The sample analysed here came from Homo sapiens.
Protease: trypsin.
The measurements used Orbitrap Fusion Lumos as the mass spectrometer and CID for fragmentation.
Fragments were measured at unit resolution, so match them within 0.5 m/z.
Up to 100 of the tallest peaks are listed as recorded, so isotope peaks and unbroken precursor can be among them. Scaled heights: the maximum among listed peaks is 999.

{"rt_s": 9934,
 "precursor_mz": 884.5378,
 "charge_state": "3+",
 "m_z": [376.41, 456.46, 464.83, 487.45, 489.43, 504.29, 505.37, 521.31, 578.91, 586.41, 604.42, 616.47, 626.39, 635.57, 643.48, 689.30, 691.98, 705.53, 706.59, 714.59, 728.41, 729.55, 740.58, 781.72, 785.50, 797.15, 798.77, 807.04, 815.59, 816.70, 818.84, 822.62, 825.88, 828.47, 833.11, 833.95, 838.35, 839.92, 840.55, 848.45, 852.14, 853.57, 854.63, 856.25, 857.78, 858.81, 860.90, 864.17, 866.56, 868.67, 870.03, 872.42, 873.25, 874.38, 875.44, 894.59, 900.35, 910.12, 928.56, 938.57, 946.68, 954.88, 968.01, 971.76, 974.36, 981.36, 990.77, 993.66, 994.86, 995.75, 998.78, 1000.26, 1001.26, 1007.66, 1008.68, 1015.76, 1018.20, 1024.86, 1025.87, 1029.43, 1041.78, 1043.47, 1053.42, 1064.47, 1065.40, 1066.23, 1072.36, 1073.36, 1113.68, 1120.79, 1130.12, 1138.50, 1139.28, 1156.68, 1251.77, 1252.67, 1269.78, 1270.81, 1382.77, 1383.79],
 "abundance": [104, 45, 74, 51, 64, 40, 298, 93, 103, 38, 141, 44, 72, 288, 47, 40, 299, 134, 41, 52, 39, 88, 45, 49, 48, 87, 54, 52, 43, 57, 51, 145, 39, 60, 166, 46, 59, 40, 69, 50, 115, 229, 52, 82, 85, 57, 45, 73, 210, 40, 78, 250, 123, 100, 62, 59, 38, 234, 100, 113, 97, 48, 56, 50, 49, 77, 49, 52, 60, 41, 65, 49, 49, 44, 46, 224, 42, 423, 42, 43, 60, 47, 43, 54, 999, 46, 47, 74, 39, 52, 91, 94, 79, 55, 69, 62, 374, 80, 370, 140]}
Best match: (+229.16)-GDTLLQALDLLPLLIQTVEK(+229.16)
Est. probability: 99%
Alternative assignments: none in contention
Elemental formula: C116[13C]8H213N25[15N]2O35 | Calculated monoisotopic mass: 2650.5926 Da | Precursor error: -0.4 ppm | From protein: Stalled ribosome sensor GCN1 (GCN1, Q92616) | Residues: 456-475 | Taxon: Homo sapiens | Measured neutral mass: 2650.592 Da | Stretches of unproven order: G1-L4, Q6-A7, L8-D9, L10-L14
Assignments:
y_1	376.41
y_2	505.37
y_3	604.42
y_4	705.53
y_6	946.68
b_4	616.47
b_5	729.55
b_7	928.56
b_9	1156.68
b_9²⁺	578.91
b_15²⁺	910.12
b_17²⁺	1024.86
y_3-H2O	586.41
b_17-H2O²⁺	1015.76
b_18-H2O²⁺	1065.40
b_10²⁺ or y_9²⁺	635.57
y_10²⁺ or b_11²⁺	691.98
b_13²⁺ or y_12-H2O²⁺	797.15
b_14²⁺ or y_13-H2O²⁺	853.57
y_9 or b_10	1269.78
b_11 or y_10	1382.77
y_4 13C	706.59